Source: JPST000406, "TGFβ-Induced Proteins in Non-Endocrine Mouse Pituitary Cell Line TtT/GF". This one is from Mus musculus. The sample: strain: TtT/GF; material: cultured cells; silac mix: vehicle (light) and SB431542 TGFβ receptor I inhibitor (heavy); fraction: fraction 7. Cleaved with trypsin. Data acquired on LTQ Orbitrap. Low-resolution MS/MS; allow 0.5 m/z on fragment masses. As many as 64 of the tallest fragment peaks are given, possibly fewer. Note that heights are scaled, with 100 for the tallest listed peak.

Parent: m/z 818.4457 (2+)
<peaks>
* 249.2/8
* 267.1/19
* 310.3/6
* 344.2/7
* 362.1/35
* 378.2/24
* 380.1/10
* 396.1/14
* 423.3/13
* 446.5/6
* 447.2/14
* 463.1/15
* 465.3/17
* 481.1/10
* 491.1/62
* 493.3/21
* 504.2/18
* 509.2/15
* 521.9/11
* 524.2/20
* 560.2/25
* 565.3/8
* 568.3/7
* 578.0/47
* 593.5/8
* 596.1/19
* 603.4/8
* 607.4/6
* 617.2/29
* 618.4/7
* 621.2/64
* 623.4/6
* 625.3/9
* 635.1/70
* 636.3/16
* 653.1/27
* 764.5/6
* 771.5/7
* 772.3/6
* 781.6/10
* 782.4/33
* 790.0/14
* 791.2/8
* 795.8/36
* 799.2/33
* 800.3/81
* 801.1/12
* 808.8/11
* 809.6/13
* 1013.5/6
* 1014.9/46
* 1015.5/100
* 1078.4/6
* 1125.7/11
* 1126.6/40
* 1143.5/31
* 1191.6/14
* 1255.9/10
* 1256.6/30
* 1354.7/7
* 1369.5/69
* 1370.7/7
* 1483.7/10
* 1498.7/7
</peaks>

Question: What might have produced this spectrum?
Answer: HELLQPFNVLYEK[Label:13C(6)] (confidence 99%)

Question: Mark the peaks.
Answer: {"y6": 771.5, "y8": 1015.5, "y9": 1143.5, "y10": 1256.6, "y11": 1369.5, "y12": 1498.7, "b2": 267.1, "b3": 380.1, "b4": 493.3, "b5": 621.2, "b9": 1078.4, "b10": 1191.6, "b11": 1354.7, "b12": 1483.7, "b2-H2O": 249.2, "b3-H2O": 362.1, "b5-H2O": 603.4, "a4": 465.3, "parent-H2O^2": 809.6, "y11 isotope": 1370.7}

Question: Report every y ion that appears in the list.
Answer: y6, y8, y9, y10, y11 and y12.

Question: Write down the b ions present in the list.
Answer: b2, b3, b4, b5, b9, b10, b11 and b12.

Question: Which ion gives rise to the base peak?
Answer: That peak, m/z 1015.5, is y8: the last 8 residues (PFNVLYEK), charge 1+.

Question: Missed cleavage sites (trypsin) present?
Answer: There are none.